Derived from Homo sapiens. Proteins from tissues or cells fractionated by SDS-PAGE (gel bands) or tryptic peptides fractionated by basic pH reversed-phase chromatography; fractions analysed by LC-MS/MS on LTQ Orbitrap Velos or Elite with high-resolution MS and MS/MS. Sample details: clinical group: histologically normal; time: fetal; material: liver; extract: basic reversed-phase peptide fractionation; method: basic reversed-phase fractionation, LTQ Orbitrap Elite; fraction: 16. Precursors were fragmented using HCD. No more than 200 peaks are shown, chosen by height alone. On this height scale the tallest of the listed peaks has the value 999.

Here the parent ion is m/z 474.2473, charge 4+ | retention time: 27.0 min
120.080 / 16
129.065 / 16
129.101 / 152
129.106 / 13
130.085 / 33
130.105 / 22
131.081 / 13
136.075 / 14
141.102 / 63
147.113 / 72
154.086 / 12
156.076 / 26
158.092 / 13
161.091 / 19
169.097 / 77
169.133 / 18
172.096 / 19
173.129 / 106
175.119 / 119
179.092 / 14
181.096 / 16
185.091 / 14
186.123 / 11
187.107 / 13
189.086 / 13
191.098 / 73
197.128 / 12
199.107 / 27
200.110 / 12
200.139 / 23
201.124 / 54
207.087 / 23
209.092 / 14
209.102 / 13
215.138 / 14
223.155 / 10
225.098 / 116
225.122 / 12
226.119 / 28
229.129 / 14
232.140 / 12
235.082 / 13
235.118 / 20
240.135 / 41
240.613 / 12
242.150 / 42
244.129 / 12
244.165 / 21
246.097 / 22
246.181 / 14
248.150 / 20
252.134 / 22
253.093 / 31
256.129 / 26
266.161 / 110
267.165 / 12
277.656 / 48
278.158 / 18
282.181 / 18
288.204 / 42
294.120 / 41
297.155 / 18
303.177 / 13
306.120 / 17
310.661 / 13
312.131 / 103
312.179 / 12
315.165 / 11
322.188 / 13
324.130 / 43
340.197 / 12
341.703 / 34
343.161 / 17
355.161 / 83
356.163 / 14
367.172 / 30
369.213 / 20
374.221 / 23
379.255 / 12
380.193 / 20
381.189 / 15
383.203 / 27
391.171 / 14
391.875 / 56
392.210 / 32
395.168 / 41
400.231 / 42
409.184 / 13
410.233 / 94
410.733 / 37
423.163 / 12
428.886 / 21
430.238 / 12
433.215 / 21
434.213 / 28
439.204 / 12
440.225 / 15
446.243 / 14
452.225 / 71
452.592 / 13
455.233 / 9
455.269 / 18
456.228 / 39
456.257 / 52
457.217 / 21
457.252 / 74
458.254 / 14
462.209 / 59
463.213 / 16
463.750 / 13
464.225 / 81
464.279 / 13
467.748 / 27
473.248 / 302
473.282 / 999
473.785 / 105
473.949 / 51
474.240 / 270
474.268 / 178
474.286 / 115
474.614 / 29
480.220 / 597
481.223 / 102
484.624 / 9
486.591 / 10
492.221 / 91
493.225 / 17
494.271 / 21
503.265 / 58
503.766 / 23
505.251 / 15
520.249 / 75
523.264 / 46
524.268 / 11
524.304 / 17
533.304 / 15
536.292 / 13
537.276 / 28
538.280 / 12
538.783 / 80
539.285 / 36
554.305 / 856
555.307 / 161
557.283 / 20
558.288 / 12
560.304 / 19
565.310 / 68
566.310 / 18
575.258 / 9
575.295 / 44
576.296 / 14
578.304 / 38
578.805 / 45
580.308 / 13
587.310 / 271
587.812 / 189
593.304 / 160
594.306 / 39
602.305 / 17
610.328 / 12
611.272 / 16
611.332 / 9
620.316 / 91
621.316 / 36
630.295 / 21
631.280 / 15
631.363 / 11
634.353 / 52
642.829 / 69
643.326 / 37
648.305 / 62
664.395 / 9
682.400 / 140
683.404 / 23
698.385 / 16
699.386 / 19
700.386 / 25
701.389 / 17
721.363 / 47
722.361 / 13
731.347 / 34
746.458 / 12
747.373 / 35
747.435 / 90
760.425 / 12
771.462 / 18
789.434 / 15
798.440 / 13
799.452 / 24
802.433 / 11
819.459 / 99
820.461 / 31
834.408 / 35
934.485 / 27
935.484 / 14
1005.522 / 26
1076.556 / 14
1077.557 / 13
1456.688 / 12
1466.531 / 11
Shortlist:
  HSSPALQPAADHKPGPGAR, probability 0.99
Modifications: none | Elemental formula: C81H128N28O25 | Monoisotopic mass: 1892.9605 Da | Cleavages seen: 16 of 18 | Protein match: Mannosyl-oligosaccharide 1,2-alpha-mannosidase IA (MAN1A1, P33908) | Residues: 75-93 | Taxon: Homo sapiens | Observed mass: 1892.960 Da | Residues the ladder does not order: H1-S2, G17-A18
Interpreted peaks: 554.305 is y6, 480.220 is b5, 587.310 is y12^2, 587.812 is y12^2 M+1, 555.307 is y6 M+1, 593.304 is b6, 682.400 is y7, 175.119 is y1, 225.098 is b2, 266.161 is internal HK, 312.131 is b3, 481.223 is b5 M+1, 819.459 is y8, 410.233 is y8^2, 492.221 is internal PAADH, 620.316 is internal PAADHK, 355.161 is internal PAAD, 538.783 is y11^2, 169.097 is internal PA, 457.252 is y5, 452.225 is a5, 642.829 is y13-NH3^2, 565.310 is a6, 141.102 is internal PA-CO, 462.209 is b5-H2O, 503.265 is y10^2, 391.875 is y12^3, 277.656 is y6^2, 721.363 is b7, 578.805 is y12-H2O^2 M+1, 575.295 is b6-H2O, 324.130 is internal ADH, 242.150 is internal LQ, 400.231 is y4, 294.120 is b3-H2O, 395.168 is internal AADH, 240.135 is internal PAA, 594.306 is b6 M+1, 578.304 is y12-H2O^2, 643.326 is y13-NH3^2 M+1, 410.733 is y8^2 M+1, 539.285 is y11^2 M+1, 621.316 is internal PAADHK M+1, 341.703 is y7^2, 392.210 is y12^3 M+1, 253.093 is internal DH, 820.461 is y8 M+1, 226.119 is internal QP, 537.276 is y6-NH3, 467.748 is y9^2, 934.485 is y9, 383.203 is y4-NH3, 1005.522 is y10, 256.129 is internal SPA, 683.404 is y7 M+1, 207.087 is b2-H2O, 503.766 is y10^2 M+1, 252.134 is internal PGP, 380.193 is internal PGPGA, 369.213 is internal SPAL, 278.158 is y6^2 M+1, 566.310 is a6 M+1, 282.181 is internal PAL, 297.155 is b6^2, 343.161 is internal SSPA, 493.225 is internal PAADH M+1, 129.065 is internal GA, 463.213 is b5-H2O M+1, 381.189 is a4, 440.225 is y5-NH3, 356.163 is internal PAAD M+1, 935.484 is y9 M+1, 229.129 is y5^2, 391.171 is b4-H2O, 458.254 is y5 M+1, 1076.556 is y11, 576.296 is b6-H2O M+1, 185.091 is internal SP, 303.177 is y3, 158.092 is y1-NH3, 722.361 is b7 M+1, 409.184 is b4, 1077.557 is y11 M+1, 538.280 is y6-NH3 M+1, 240.613 is b5^2, 267.165 is internal HK M+1, 802.433 is y8-NH3